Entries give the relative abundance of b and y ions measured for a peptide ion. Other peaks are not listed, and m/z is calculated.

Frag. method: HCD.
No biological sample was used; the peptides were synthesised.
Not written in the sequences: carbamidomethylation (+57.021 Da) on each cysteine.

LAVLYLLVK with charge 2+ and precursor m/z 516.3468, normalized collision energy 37
147.113 = 33 (y1+)
185.128 = 100 (b2+)
246.181 = 37 (y2+)
284.197 = 34 (b3+)
359.265 = 35 (y3+)
472.349 = 26 (y4+)
560.344 = 19 (b5+)
635.413 = 55 (y5+)
673.428 = 9 (b6+)
748.497 = 52 (y6+)
847.565 = 36 (y7+)
885.581 = 3 (b8+)
918.602 = 23 (y8+)

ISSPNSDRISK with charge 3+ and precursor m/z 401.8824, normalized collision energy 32
147.113 = 6 (y1+)
201.123 = 6 (b2+)
234.145 = 7 (y2+)
353.198 = 2 (y6++)
410.220 = 6 (y7++)
429.209 = 1 (b8++)
458.746 = 100 (y8++)
502.262 = 20 (y9++)
503.330 = 8 (y4+)
545.778 = 10 (y10++)
618.357 = 5 (y5+)
705.389 = 23 (y6+)
819.432 = 33 (y7+)
857.411 = 2 (b8+)
916.485 = 20 (y8+)

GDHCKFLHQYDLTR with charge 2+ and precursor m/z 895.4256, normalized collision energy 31
175.119 = 13 (y1+)
276.167 = 5 (y2+)
310.115 = 31 (b3+)
389.251 = 38 (y3+)
470.145 = 26 (b4+)
504.278 = 9 (y4+)
598.240 = 16 (b5+)
660.857 = 4 (y10++)
667.341 = 15 (y5+)
701.304 = 2 (b11++)
740.872 = 27 (y11++)
745.309 = 15 (b6+)
757.846 = 2 (b12++)
795.400 = 30 (y6+)
808.370 = 3 (b13++)
809.401 = 100 (y12++)
858.393 = 23 (b7+)
866.915 = 5 (y13++)
932.458 = 68 (y7+)
995.452 = 12 (b8+)
1045.542 = 50 (y8+)
1123.510 = 8 (b9+)
1192.611 = 61 (y9+)
1286.573 = 3 (b10+)
1320.706 = 38 (y10+)
1401.600 = 11 (b11+)
1480.737 = 20 (y11+)
1514.685 = 2 (b12+)
1615.732 = 1 (b13+)

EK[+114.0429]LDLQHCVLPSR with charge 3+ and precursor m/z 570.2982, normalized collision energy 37
175.119 = 23 (y1+)
243.140 = 2 (b3++)
262.151 = 4 (y2+)
359.204 = 70 (y3+)
366.197 = 2 (y6++)
372.188 = 5 (b2+)
434.727 = 47 (y7++)
472.288 = 45 (y4+)
485.272 = 3 (b3+)
489.754 = 16 (b7++)
498.756 = 3 (y8++)
555.298 = 13 (y9++)
571.356 = 57 (y5+)
612.811 = 27 (y10++)
669.353 = 30 (y11++)
713.383 = 4 (b5+)
731.387 = 100 (y6+)
868.446 = 50 (y7+)
978.500 = 2 (b7+)
996.504 = 11 (y8+)
1109.588 = 3 (y9+)
1224.615 = 3 (y10+)

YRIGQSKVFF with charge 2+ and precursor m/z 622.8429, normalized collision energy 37
166.086 = 28 (y1+)
313.155 = 42 (y2+)
320.172 = 19 (b2+)
417.235 = 8 (b7++)
433.256 = 4 (b3+)
466.769 = 68 (b8++)
490.277 = 11 (b4+)
540.303 = 13 (b9++)
618.336 = 53 (b5+)
705.368 = 65 (b6+)
833.463 = 100 (b7+)
932.531 = 24 (b8+)

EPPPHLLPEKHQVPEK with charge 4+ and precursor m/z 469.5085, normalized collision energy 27
147.113 = 9 (y1+)
187.108 = 1 (y3++)
227.103 = 3 (b2+)
364.533 = 5 (y9+++)
369.201 = 7 (y6++)
373.208 = 7 (y3+)
433.248 = 5 (y7++)
472.277 = 1 (y4+)
485.609 = 18 (y12+++)
497.769 = 1 (y8++)
501.609 = 1 (b13+++)
517.960 = 34 (y13+++)
546.296 = 22 (y9++)
550.310 = 100 (y14+++)
582.661 = 2 (y15+++)
600.335 = 2 (y5+)
602.838 = 3 (y10++)
659.380 = 3 (y11++)
727.909 = 3 (y12++)
737.394 = 5 (y6+)
751.909 = 3 (b13++)
776.436 = 3 (y13++)
784.435 = 2 (b7+)
865.489 = 1 (y7+)

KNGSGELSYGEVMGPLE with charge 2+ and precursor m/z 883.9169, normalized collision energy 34
148.060 = 14 (y1+)
261.145 = 36 (y2+)
358.197 = 100 (y3+)
387.199 = 3 (b4+)
415.219 = 71 (y4+)
444.220 = 6 (b5+)
546.259 = 23 (y5+)
561.757 = 4 (b11++)
573.263 = 12 (b6+)
611.291 = 4 (b12++)
645.328 = 5 (y6+)
686.347 = 14 (b7+)
705.322 = 3 (b14++)
773.379 = 12 (b8+)
936.442 = 12 (b9+)
993.464 = 8 (b10+)
994.455 = 4 (y9+)
1122.506 = 26 (b11+)
1194.571 = 3 (y11+)
1221.575 = 17 (b12+)
1352.615 = 5 (b13+)
1409.637 = 6 (b14+)

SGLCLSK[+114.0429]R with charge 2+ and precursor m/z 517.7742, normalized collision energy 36
145.061 = 7 (b2+)
175.119 = 19 (y1+)
258.145 = 13 (b3+)
389.205 = 8 (y5++)
417.257 = 9 (y2+)
418.175 = 5 (b4+)
445.747 = 1 (y6++)
504.289 = 67 (y3+)
617.373 = 70 (y4+)
777.404 = 100 (y5+)
890.488 = 6 (y6+)
947.509 = 2 (y7+)

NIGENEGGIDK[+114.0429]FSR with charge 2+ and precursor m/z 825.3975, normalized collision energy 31
175.119 = 8 (y1+)
228.134 = 46 (b2+)
262.151 = 16 (y2+)
285.156 = 13 (b3+)
409.219 = 23 (y3+)
414.198 = 9 (b4+)
497.259 = 3 (y8++)
528.241 = 2 (b5+)
561.781 = 2 (y9++)
618.802 = 8 (y10++)
651.357 = 28 (y4+)
657.284 = 8 (b6+)
683.323 = 2 (y11++)
711.834 = 23 (y12++)
766.384 = 37 (y5+)
768.376 = 12 (y13++)
771.327 = 1 (b8+)
879.468 = 14 (y6+)
936.490 = 32 (y7+)
993.511 = 100 (y8+)
1122.554 = 33 (y9+)
1236.597 = 45 (y10+)
1241.576 = 2 (b11+)
1365.639 = 12 (y11+)
1388.644 = 2 (b12+)
1422.661 = 65 (y12+)

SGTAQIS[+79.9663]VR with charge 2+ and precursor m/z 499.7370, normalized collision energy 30
145.061 = 28 (b2+)
175.119 = 58 (y1+)
246.108 = 100 (b3+)
274.187 = 63 (y2+)
317.146 = 20 (b4+)
341.668 = 11 (y5++)
377.186 = 14 (y6++)
427.710 = 18 (y7++)
441.186 = 79 (y3+)
445.204 = 17 (b5+)
554.270 = 36 (y4+)
558.288 = 10 (b6+)
682.328 = 18 (y5+)
753.365 = 68 (y6+)

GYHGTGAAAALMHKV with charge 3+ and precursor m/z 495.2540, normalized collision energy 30
118.086 = 6 (y1+)
246.181 = 32 (y2+)
257.644 = 6 (y4++)
314.186 = 29 (y5++)
322.643 = 8 (b7++)
349.705 = 32 (y6++)
358.151 = 37 (b3+)
383.240 = 56 (y3+)
385.223 = 32 (y7++)
393.680 = 29 (b9++)
415.172 = 4 (b4+)
420.742 = 13 (y8++)
429.199 = 11 (b10++)
484.771 = 4 (y10++)
485.741 = 2 (b11++)
514.281 = 67 (y4+)
516.220 = 6 (b5+)
535.295 = 2 (y11++)
563.805 = 14 (y12++)
573.242 = 10 (b6+)
619.790 = 2 (b13++)
627.365 = 55 (y5+)
632.335 = 15 (y13++)
644.279 = 66 (b7+)
683.838 = 6 (b14++)
698.402 = 65 (y6+)
715.316 = 100 (b8+)
769.439 = 35 (y7+)
786.353 = 53 (b9+)
840.476 = 9 (y8+)
857.390 = 34 (b10+)
970.474 = 7 (b11+)
1101.515 = 3 (b12+)